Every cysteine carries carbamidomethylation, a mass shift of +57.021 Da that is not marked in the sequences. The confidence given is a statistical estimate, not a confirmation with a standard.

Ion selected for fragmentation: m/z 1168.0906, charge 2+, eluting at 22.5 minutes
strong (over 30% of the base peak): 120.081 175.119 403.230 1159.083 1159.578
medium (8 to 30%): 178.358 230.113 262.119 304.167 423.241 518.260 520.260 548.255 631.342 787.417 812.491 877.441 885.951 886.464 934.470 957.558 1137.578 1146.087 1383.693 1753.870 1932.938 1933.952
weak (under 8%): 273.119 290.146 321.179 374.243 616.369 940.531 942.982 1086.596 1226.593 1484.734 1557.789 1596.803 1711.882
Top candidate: VGFFNPTATGQEEGLRLDLDR (confidence 0.99)
Share of listed intensity explained: 79%
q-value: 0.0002
Source protein: Small ribosomal subunit protein bS16 (rpsP, Q9KUG0)
Position in protein: 36-56
Species: Vibrio cholerae
Measured neutral mass: 2334.167 Da
Peak identities:
y1: 175.119
y2: 290.146
y3: 403.230
y4: 518.260
y5: 631.342
y8: 957.558
y9: 1086.596
y16 2+: 885.951
y17 2+: 942.982
b3: 304.167
b18: 1932.938
y2-NH3: 273.119
y8-NH3: 940.531
y12-NH3: 1383.693
y13-NH3: 1484.734
y16-NH3: 1753.870
y16-NH3 2+: 877.441
y17-NH3 2+: 934.470
b5-NH3: 548.255
precursor-H2O 2+: 1159.083
precursor-NH3 2+: 1159.578
int. ATG: 230.113
int. FN: 262.119
immonium F: 120.081
b18 M+1: 1933.952

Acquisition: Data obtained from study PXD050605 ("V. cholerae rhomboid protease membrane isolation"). Species sampled: Vibrio cholerae O1 biovar El Tor str. N16961. Recorded for this sample: strain: N16961; material: membrane fraction; fraction: gel band 10. Protease used: trypsin. Data acquired on Orbitrap Fusion Lumos.